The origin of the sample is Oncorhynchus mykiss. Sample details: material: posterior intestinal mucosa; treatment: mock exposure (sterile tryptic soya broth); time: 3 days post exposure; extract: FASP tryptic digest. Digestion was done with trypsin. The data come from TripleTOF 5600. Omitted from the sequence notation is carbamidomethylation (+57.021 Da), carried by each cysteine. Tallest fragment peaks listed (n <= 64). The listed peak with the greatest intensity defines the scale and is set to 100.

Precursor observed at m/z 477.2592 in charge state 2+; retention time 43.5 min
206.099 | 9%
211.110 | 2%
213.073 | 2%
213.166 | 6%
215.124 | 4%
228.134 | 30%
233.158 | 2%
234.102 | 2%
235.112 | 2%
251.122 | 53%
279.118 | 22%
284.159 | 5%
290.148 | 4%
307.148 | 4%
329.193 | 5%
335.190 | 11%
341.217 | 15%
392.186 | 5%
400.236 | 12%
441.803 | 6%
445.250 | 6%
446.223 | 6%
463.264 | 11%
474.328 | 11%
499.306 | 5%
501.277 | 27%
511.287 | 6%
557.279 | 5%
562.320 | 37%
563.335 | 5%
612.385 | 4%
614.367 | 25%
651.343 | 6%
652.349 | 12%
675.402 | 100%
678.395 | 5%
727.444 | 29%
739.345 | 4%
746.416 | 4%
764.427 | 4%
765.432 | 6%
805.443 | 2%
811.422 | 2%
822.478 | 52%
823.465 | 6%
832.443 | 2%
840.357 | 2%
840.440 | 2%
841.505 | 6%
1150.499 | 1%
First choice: MFLVQSTK (confidence 0.95)
Modified residues: none
Molecular formula: C43H72N10O12S
Calculated mass: 952.5052 Da
Error: -1.4 ppm
Intensity explained: 55%
Bonds covered: 4 of 7
Neutral mass: 952.504 Da
Annotation:
m/z 675.402: y6+
m/z 251.122: a2+
m/z 822.478: y7+
m/z 562.320: y5+
m/z 228.134: internal VQ
m/z 279.118: b2+
m/z 341.217: internal LVQ
m/z 335.190: y3+
m/z 446.223: y4-NH3+
m/z 805.443: y7-NH3+